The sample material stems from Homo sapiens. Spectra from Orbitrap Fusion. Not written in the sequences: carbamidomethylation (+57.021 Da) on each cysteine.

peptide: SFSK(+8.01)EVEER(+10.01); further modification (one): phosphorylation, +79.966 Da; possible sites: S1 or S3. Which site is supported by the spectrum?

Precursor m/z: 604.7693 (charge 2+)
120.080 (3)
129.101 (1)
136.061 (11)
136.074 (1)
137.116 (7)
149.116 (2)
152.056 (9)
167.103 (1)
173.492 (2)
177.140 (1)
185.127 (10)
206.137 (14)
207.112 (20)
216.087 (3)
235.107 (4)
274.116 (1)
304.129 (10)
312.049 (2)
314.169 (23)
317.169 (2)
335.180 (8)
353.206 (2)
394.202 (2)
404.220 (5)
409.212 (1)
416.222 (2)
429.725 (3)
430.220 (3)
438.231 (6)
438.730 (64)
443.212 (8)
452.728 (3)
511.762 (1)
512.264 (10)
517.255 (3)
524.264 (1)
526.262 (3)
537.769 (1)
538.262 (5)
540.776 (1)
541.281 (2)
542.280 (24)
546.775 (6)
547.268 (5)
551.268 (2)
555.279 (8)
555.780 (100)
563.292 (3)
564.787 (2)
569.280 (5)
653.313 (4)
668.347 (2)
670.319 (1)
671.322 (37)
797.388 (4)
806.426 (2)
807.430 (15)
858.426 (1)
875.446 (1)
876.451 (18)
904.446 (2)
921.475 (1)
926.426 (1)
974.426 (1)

Supporting ion data: b(2) at 235.107 and y(7) at 974.426. Fit: S3, not S1. S3 is the site: SFS(+79.97)K(+8.01)EVEER(+10.01).

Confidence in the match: 99%
Annotated peaks:
| m/z | ion |
|---|---|
| 555.780 | p-H3PO4^2 |
| 438.730 | y(7)-H3PO4^2 |
| 671.322 | y(5) |
| 542.280 | y(4) |
| 314.169 | y(2) |
| 207.112 | a(2) |
| 876.451 | y(7)-H3PO4 |
| 807.430 | y(6) |
| 185.127 | y(1) |
| 512.264 | y(8)-H3PO4^2 |
| 304.129 | b(3)-H3PO4 |
| 443.212 | y(3) |
| 569.280 | b(5)-H3PO4 |
| 404.220 | y(6)^2 |
| 797.388 | b(7)-H3PO4 |
| 653.313 | y(5)-H2O |
| 235.107 | b(2) |
| 120.080 | imm. F |
| 668.347 | b(6)-H3PO4 |
| 926.426 | b(8)-H3PO4 |
| 974.426 | y(7) |
| 524.264 | y(4)-H2O |